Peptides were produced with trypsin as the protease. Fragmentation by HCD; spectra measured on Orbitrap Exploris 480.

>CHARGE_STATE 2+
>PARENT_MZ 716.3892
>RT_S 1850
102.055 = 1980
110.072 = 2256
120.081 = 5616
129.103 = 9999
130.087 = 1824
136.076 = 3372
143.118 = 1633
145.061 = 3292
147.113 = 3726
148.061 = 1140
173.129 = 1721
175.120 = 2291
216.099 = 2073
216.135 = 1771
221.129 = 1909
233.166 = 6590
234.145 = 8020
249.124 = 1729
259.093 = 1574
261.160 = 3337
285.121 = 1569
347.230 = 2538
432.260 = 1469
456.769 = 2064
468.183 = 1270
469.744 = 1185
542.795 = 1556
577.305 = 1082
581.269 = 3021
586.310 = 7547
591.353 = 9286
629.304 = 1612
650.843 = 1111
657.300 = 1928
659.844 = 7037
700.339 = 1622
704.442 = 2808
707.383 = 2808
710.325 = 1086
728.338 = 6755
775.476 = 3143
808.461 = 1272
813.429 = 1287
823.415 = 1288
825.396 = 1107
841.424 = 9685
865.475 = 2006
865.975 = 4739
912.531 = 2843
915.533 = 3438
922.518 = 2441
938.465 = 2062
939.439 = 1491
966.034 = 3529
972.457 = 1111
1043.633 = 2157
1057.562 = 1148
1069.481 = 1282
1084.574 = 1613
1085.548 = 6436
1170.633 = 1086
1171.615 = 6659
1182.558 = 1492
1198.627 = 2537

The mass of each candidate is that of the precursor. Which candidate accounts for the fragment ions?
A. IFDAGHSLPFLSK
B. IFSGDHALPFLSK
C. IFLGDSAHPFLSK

Answer B: IFSGDHALPFLSK. Totals of matched b and y ions: 15 for A, 21 for B and 13 for C.

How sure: 99%
Peak labels: 110.07 -> imm(H), 120.08 -> imm(F), 129.10 -> y1-H2O, 130.09 -> y1-NH3, 145.06 -> internal SG, 147.11 -> y1, 216.14 -> y2-H2O, 233.17 -> a2, 234.15 -> y2, 261.16 -> b2, 347.23 -> y3, 456.77 -> y8++, 469.74 -> b9++, 542.80 -> y10++, 577.31 -> y11-H2O++, 586.31 -> y11++, 591.35 -> y5, 629.30 -> a6, 650.84 -> y12-H2O++, 657.30 -> b6, 659.84 -> y12++, 700.34 -> a7, 704.44 -> y6, 707.38 -> parent-H2O++, 710.33 -> b7-H2O, 728.34 -> b7, 775.48 -> y7, 813.43 -> a8, 823.42 -> b8-H2O, 841.42 -> b8, 912.53 -> y8, 938.47 -> b9, 1084.57 -> y10, 1085.55 -> b10, 1170.63 -> a11, 1171.62 -> y11, 1198.63 -> b11